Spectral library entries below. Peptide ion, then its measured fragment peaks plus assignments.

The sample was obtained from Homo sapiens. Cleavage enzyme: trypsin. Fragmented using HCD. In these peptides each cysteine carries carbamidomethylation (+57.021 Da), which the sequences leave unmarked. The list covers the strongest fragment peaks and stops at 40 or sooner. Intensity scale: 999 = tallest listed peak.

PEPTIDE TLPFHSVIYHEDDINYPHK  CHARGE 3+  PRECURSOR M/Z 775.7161
101.0715,83
110.0718,554 <immonium H>
120.0813,98 <immonium F>
129.1026,210 <y1-18>
136.0760,157 <immonium Y>
147.1131,112 <y1>
175.1194,74
187.1445,999 <a2>
215.1394,194 <b2>
217.1339,206 <internal-PF-28>
235.1195,123 <internal-PH>
243.0551,76
245.1290,90 <internal-PF>
284.1723,94 <y2>
381.2250,343 <y3>
382.1871,116 <internal-PFH>
550.2781,76
568.2872,71 <internal-PFHSV>
622.9646,204
634.2883,131 <y10^2>
672.3206,70
681.3730,93 <internal-PFHSVI>
698.3336,81
698.6691,132
704.3384,487 <y17^3>
765.8279,103
771.4187,70 <y6>
784.3649,100
844.4422,79
865.4141,197 <y14^2>
886.4462,72 <y7>
915.3807,86
933.9440,256 <y15^2>
1001.4697,142 <y8>
1007.4796,89 <y16^2>
1016.4232,82
1056.0050,267 <y17^2>
1130.5139,135 <y9>
1267.5721,83 <y10>
1430.6357,77 <y11>
Confidence: 0.99

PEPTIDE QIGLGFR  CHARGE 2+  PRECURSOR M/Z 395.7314
120.0810,36 <immonium F>
129.0659,94
136.0753,19
143.1178,167 <internal-IG-28>
158.0920,45 <y1-17>
169.1333,15
171.1125,48 <internal-IG>
175.1188,174 <y1>
177.1024,16 <internal-GF-28>
196.1443,471
197.1286,320
205.0974,13 <internal-GF>
214.1550,229 <a2>
224.1389,161 <b2-18>
225.1230,78 <b2-17>
228.1346,21 <internal-GLG>
242.1496,42 <b2>
245.0275,35
281.1608,14 <b3-18>
288.2029,22
322.1867,65 <y2>
344.1719,22
362.1808,37 <y3-17>
366.2515,17
367.2354,52
379.2082,840 <y3>
386.7238,80 <prec-18^2>
451.2641,18 <b5-18>
452.2498,12 <b5-17>
492.2946,78 <y4>
514.2722,14
515.3323,34
532.2896,36 <y5-17>
549.3140,999 <y5>
564.3499,59
570.3370,13
605.3349,15
661.3653,16
662.3965,20 <y6>
678.3938,40
Confidence: 0.99

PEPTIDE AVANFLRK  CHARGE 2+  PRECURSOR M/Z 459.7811
120.0811,55 <immonium F>
129.1025,53 <y1-18>
130.0868,28 <y1-17>
136.0759,37
143.1181,743 <a2>
147.1132,45 <y1>
169.0611,13
171.1129,394 <b2>
175.1191,25
186.0873,49 <internal-AN>
197.1283,34
199.1806,66
227.1759,14
242.1502,46 <b3>
303.2136,45 <y2>
333.1554,38 <internal-ANF>
339.2089,53 <y5^2>
366.2133,26 <y6-17^2>
374.7271,224 <y6^2>
416.2982,82 <y3>
424.2620,89 <y7^2>
435.2732,23
451.2637,20 <prec-17^2>
505.2972,37
549.3139,54
561.3227,41
563.3676,168 <y4>
602.3428,47
618.3824,27
620.3517,196
632.3752,13
660.3821,57 <y5-17>
677.4099,302 <y5>
688.3771,31
689.3638,38
690.3602,94
693.3664,53
731.4227,171 <y6-17>
748.4468,999 <y6>
804.4446,100
Confidence: 0.99

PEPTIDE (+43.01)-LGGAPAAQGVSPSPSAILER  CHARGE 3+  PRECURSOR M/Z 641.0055
185.0916,150 <internal-SP>
214.1181,270 <b2>
228.1335,162
240.1335,163 <internal-APA>
243.1085,120
257.1600,133
271.1393,920 <b3>
285.1548,273 <internal-QGV>
342.1762,252 <b4>
356.1913,122 <internal-AQGV>
368.1913,224 <internal-PAAQ>
393.2280,272 <y7^2>
425.2114,175 <internal-PAAQG>
485.2706,165 <y9^2>
496.2892,103
503.2933,96
524.2819,193 <internal-PAAQGV>
528.2548,204
528.7859,104 <y10^2>
542.3299,203
598.3354,256
611.3116,185
624.3157,290
632.3279,125
688.3965,93 <y6>
719.4418,162
745.4197,146
766.3846,113 <b9>
781.4230,129 <y16-18^2>
785.4496,534 <y7>
790.4214,284 <y16^2>
816.4537,138
872.4789,169 <y8>
887.4896,115
889.4374,100
969.5334,999 <y9>
1056.5649,781 <y10>
1140.6742,570
1155.6343,103 <y11>
1212.6547,270 <y12>
Confidence: 0.99